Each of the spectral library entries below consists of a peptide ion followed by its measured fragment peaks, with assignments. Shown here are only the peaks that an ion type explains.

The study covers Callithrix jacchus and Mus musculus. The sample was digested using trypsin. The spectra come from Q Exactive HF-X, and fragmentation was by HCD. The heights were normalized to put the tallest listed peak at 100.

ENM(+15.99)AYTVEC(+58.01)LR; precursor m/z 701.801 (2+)
102.055	28	a1
136.076	48	imm Y
175.119	65	y1
226.082	17	b2-H2O
244.092	48	b2
288.202	17	y2
373.118	92	b3-H2O
391.126	11	b3
444.152	15	b4-H2O
449.214	16	y3
578.254	31	y4
677.328	32	y5
778.375	100	y6
941.440	68	y7
1012.476	39	y8
Confidence: very strong, 99%

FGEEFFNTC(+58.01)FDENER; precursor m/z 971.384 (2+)
159.076	8	internal-GE-CO
175.119	44	y1
177.102	13	a2
187.071	37	internal-GE
205.097	55	b2
216.098	9	internal-NT
241.081	15	internal-EE-H2O
259.090	31	internal-EE
262.119	11	internal-FN
267.148	17	internal-FF-CO
295.144	12	internal-FF
304.162	10	y2
306.146	7	a3
316.113	41	internal-GEE
334.138	53	b3
435.188	13	a4
445.170	19	b4-H2O
463.180	48	b4
547.246	50	y4
582.254	17	a5
592.235	8	b5-H2O
610.250	17	b5
809.336	31	y6
1071.404	67	y8
1167.431	11	y9-H2O
1168.416	34	y9-NH3
1185.443	99	y9
1314.492	8	y10-H2O
1315.490	17	y10-NH3
1332.512	100	y10
1462.551	8	y11-NH3
1479.582	52	y11
1608.640	13	y12
Confidence: very strong, 99%

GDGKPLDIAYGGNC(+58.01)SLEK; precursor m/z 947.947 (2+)
136.075	3	imm Y
147.113	12	y1
183.150	8	internal-PL-CO
186.123	96	internal-GK
211.144	7	internal-PL
258.144	9	y2-H2O
276.155	8	y2
301.151	3	internal-DGK
326.170	22	internal-PLD
340.161	61	b4-H2O
358.171	7	b4
389.236	4	y3
439.255	8	internal-PLDI
455.224	4	b5
476.183	3	internal-NC(+58.01)SL
476.271	7	y4
510.292	9	internal-PLDIA
568.307	10	b6
637.277	3	y5
665.323	2	b7-H2O
683.339	14	b7
720.834	7	y13++
751.327	5	y6
769.366	5	y14++
778.404	3	b8-H2O
796.423	12	b8
808.357	9	y7
861.915	6	y16++
865.372	36	y8
867.447	5	b9
938.931	3	parent-H2O++
1028.435	34	y9
1030.517	5	b10
1099.469	44	y10
1212.554	23	y11
1327.580	23	y12
1440.672	9	y13
1520.668	6	y14-NH3
1537.720	100	y14
Confidence: very strong, 99%

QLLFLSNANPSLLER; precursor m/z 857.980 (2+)
120.081	100	imm F
175.119	38	y1
214.154	30	a2
224.138	13	b2-H2O
242.149	51	b2
297.154	19	internal-LSN-H2O
315.168	9	internal-LSN
338.206	17	b3-NH3
355.233	39	b3
485.278	11	b4-NH3
714.420	25	y6
828.464	15	y7
899.498	16	y8
1013.536	16	y9
1100.568	48	y10
1213.646	33	y11
1360.719	24	y12
Confidence: very strong, 99%

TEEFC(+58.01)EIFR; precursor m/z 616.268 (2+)
86.097	100	imm L/I
102.055	12	imm E
120.081	29	imm F
175.118	22	y1
203.102	66	a2
213.086	4	b2-H2O
231.097	44	b2
305.158	4	y2-NH3
322.187	7	y2
360.141	8	b3
435.268	7	y3
564.311	7	y4
725.326	20	y5
872.393	25	y6
983.424	6	y7-H2O
1001.435	27	y7
Confidence: very strong, 99%